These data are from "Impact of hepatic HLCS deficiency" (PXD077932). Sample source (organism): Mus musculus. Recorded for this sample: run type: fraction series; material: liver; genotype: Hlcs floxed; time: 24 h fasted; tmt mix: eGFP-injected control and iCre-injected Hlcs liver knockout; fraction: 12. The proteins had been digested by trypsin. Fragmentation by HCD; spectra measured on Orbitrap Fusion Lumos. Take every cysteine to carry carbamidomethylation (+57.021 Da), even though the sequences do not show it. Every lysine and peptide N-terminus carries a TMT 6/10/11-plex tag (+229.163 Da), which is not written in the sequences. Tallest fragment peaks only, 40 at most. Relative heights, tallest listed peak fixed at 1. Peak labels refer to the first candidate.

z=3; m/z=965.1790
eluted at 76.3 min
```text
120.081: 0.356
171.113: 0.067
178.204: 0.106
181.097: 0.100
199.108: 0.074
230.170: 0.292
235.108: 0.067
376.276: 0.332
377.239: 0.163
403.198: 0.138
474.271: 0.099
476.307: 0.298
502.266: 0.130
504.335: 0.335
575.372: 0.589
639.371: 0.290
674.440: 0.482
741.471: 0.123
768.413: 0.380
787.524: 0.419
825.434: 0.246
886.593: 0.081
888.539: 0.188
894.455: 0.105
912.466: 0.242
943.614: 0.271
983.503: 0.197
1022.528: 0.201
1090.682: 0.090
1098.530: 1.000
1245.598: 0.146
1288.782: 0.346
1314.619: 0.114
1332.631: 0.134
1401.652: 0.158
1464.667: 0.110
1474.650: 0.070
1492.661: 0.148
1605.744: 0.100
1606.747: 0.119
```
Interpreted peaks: b8 at 1098.530 | y3 at 575.372 | y4 at 674.440 | y5 at 787.524 | b4 at 768.413 | imm(F) at 120.081 | y10 at 1288.782 | y2 at 504.335 | y1 at 376.276 | b2 at 476.307 | whole tag at 230.170 | b3 at 639.371 | y7 at 943.614 | b5 at 825.434 | b6 at 912.466 | b7 at 983.503 | b1 at 377.239 | b11 at 1492.661 | b9 at 1245.598 | internal-PTFG at 403.198 | b10 at 1332.631 | internal-PTFGV at 502.266 | b12 iso1 at 1606.747 | b10-18 at 1314.619 | a11 at 1464.667 | b6-18 at 894.455 | internal-PT-18 at 181.097 | b12 at 1605.744 | y8 at 1090.682 | y6 at 886.593 | internal-PT at 199.108 | b11-18 at 1474.650 | internal-FS at 235.108 | internal-VA at 171.113
Assignment: FVYEGSADFSCLPTFGVIVAQK - confident
Formula: C129[13C]8H207N27[15N]2O37S
Matched intensity: 90%
Bond coverage: 20 of 21
Protein's organism: Mus musculus